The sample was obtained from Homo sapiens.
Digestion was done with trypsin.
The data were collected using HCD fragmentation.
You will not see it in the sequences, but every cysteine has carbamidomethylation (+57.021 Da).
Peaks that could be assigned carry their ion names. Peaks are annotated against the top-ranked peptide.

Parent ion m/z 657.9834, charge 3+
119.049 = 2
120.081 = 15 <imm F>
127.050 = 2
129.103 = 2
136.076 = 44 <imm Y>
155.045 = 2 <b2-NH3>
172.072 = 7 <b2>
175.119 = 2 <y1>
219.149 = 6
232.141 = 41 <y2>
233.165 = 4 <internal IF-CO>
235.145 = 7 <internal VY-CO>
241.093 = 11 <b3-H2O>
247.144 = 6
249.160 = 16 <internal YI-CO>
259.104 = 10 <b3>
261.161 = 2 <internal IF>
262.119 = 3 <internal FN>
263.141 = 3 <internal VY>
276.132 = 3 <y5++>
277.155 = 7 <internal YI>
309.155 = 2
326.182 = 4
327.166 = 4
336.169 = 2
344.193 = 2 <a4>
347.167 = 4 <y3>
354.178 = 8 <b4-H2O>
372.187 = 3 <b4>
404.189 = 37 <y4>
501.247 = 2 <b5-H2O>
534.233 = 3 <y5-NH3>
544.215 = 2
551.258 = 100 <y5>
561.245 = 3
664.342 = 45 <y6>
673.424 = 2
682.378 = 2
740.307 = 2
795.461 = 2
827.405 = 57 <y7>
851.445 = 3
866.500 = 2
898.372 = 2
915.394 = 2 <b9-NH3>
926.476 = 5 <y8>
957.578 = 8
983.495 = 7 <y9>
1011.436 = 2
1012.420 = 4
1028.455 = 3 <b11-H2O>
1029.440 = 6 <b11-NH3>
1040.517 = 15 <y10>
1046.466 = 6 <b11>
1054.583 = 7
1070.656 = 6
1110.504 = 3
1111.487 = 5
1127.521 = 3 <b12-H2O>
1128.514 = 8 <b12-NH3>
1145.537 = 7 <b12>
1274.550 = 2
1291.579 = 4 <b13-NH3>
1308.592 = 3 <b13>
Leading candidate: GNSIFNGNQGGVYIFGDGR
Reliability: firm, 99%
Competing matches: none close
Molecular formula: C86H126N26O28 | Monoisotopic mass: 1970.9235 Da | Mass error: +2.5 ppm | Backbone bonds with an ion: 13 of 18 | From protein: F-box only protein 11 (FBXO11, Q86XK2) | Location: 540-558 | Species: Homo sapiens | Observed mass: 1970.928 Da